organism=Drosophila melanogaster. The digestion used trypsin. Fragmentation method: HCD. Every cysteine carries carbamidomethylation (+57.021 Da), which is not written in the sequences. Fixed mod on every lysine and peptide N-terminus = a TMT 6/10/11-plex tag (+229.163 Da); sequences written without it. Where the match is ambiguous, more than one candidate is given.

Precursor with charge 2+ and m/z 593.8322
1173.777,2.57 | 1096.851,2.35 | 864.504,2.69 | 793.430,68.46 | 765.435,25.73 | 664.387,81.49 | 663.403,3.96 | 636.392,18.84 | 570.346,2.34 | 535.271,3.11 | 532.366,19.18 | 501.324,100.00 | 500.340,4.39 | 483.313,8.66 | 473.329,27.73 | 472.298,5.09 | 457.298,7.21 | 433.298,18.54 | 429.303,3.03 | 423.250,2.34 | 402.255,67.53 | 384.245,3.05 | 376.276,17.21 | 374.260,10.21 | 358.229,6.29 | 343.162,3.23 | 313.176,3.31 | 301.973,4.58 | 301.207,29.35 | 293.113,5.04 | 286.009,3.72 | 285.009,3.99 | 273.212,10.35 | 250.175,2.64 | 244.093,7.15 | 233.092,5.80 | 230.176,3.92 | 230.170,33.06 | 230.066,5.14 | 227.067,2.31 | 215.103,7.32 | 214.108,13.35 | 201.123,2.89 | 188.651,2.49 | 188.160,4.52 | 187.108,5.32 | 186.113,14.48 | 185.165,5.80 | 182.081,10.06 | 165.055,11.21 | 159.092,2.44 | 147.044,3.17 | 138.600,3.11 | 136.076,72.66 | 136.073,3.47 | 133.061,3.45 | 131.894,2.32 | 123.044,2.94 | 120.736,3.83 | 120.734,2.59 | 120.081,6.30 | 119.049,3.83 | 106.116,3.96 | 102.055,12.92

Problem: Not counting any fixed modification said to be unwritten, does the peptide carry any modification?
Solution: The answer is no.

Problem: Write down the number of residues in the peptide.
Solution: 8 residues in total.

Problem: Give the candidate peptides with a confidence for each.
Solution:
  ATVYEVIY - 99%

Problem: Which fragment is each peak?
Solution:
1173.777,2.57 ? | 1096.851,2.35 ? | 864.504,2.69 ? | 793.430,68.46 b5 | 765.435,25.73 a5 | 664.387,81.49 b4 | 663.403,3.96 ? | 636.392,18.84 a4 | 570.346,2.34 ? | 535.271,3.11 ? | 532.366,19.18 ? | 501.324,100.00 b3 | 500.340,4.39 ? | 483.313,8.66 b3-H2O | 473.329,27.73 a3 | 472.298,5.09 ? | 457.298,7.21 ? | 433.298,18.54 ? | 429.303,3.03 ? | 423.250,2.34 ? | 402.255,67.53 b2 | 384.245,3.05 b2-H2O | 376.276,17.21 ? | 374.260,10.21 a2 | 358.229,6.29 ? | 343.162,3.23 ? | 313.176,3.31 ? | 301.973,4.58 ? | 301.207,29.35 b1 | 293.113,5.04 internal YE | 286.009,3.72 ? | 285.009,3.99 ? | 273.212,10.35 a1 | 250.175,2.64 ? | 244.093,7.15 ? | 233.092,5.80 ? | 230.176,3.92 ? | 230.170,33.06 intact tag | 230.066,5.14 ? | 227.067,2.31 ? | 215.103,7.32 ? | 214.108,13.35 ? | 201.123,2.89 internal TV | 188.651,2.49 ? | 188.160,4.52 ? | 187.108,5.32 ? | 186.113,14.48 ? | 185.165,5.80 ? | 182.081,10.06 y1 | 165.055,11.21 ? | 159.092,2.44 ? | 147.044,3.17 ? | 138.600,3.11 ? | 136.076,72.66 immonium Y | 136.073,3.47 ? | 133.061,3.45 ? | 131.894,2.32 ? | 123.044,2.94 ? | 120.736,3.83 ? | 120.734,2.59 ? | 120.081,6.30 ? | 119.049,3.83 ? | 106.116,3.96 ? | 102.055,12.92 immonium E

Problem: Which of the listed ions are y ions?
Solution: y1.

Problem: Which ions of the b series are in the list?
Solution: b1, b2, b3, b4 and b5.

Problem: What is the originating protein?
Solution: Protein groucho (gro, P16371), residues 723 to 730; number of other genes with the same peptide: 1.

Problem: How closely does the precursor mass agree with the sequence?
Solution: m/z calculated: 593.8315. Resulting error: +1.2 ppm.